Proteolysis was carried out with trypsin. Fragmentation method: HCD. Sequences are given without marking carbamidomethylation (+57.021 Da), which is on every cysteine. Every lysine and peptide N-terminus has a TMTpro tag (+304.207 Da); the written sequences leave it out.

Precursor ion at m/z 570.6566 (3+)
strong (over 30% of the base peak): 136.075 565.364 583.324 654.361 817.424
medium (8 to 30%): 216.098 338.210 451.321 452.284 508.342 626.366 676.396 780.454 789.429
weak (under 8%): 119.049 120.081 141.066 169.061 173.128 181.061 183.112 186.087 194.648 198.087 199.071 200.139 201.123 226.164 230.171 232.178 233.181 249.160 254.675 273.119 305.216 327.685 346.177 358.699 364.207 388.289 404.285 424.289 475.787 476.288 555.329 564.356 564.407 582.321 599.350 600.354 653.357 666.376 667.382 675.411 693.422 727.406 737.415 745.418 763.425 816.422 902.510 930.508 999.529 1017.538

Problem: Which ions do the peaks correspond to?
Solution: 451.32 is y1, 226.16 is y1 2+, 508.34 is y2, 254.68 is y2 2+, 565.36 is y3, 693.42 is y4, 780.45 is y5, 452.28 is b1, 583.32 is b2, 654.36 is b3, 817.42 is b4, 930.51 is b5, 1017.54 is b6, 675.41 is y4-H2O, 676.40 is y4-NH3, 763.43 is y5-NH3, 999.53 is b6-H2O, 424.29 is a1, 555.33 is a2, 626.37 is a3, 789.43 is a4, 902.51 is a5, 173.13 is internal LS-CO, 183.11 is internal LS-H2O, 186.09 is internal QG, 198.09 is internal SQ-H2O, 201.12 is internal LS, 216.10 is internal SQ, 273.12 is internal SQG, 120.08 is imm. F, 136.08 is imm. Y, 305.22 is tag ion

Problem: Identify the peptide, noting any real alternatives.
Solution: FMAYLSQGGK
Confidence: firm

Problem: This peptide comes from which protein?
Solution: Biotin--protein ligase (HLCS, P50747), residues 233 to 242.